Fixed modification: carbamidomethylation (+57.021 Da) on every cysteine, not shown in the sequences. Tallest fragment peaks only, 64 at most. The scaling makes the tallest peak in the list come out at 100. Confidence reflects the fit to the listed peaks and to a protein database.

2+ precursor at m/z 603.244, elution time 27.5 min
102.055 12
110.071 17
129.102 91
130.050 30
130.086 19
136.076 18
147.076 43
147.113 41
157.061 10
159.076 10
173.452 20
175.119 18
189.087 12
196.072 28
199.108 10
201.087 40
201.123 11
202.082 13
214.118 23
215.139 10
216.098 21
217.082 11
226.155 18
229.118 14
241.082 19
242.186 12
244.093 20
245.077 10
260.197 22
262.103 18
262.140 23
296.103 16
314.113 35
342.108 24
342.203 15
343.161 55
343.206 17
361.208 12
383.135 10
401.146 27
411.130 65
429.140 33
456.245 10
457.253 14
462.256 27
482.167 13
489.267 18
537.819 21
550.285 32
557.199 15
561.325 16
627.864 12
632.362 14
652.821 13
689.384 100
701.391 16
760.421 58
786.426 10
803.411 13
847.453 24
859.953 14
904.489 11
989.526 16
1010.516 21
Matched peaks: 147.08 = y1; 262.10 = y2; 214.12 = b2; 343.16 = b3; 456.25 = b4; 130.05 = y1-NH3; 244.09 = y2-H2O; 245.08 = y2-NH3; 102.06 = E immonium
Sequence: VNEIEEDDDQ
Chance of being right: 0.85
Mods: none; Matched intensity: 15%; Bonds covered: 5 of 9; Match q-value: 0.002; Neutral mass: 1204.473 Da

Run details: The study covers Sulfurospirillum multivorans and Sulfurospirillum cavolei NBRC 109482. Sample conditions: material: cells; extract: crude extract, short SDS gel cleanup. The protease here was trypsin. MS2 spectra: HCD, acquired on Orbitrap Fusion.